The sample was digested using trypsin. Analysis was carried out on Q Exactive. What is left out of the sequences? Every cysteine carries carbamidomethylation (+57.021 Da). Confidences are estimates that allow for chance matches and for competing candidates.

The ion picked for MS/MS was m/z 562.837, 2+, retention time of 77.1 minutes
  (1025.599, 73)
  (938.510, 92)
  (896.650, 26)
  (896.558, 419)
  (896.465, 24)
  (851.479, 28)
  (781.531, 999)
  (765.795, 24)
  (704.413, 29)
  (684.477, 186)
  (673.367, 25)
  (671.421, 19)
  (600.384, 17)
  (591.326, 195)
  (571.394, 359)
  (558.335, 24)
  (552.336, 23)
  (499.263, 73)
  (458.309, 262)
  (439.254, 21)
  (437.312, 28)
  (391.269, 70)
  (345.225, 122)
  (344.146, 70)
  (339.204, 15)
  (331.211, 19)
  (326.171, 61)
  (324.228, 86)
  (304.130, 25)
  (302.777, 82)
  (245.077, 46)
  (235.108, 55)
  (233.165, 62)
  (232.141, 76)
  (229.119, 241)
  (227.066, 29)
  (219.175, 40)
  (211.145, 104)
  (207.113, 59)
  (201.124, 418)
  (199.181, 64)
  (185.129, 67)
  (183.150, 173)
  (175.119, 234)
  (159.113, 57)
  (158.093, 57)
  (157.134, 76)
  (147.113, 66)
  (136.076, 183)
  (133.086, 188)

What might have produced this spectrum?
VEDPLLIIGR
Assignment confidence: confident, 99%

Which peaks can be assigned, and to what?
y1-NH3 (158.093); y1 (175.119); PL-CO internal (183.150); a2 (201.124); PL internal (211.145); ED-H2O internal (227.066); b2 (229.119); y2 (232.141); ED internal (245.077); PLL internal (324.228); DPL internal (326.171); b3 (344.146); y3 (345.225); y7++ (391.269); PLLI internal (437.312); DPLL internal (439.254); y4 (458.309); y5 (571.394); y6 (684.477); y7 (781.531); y8 (896.558); y9 (1025.599)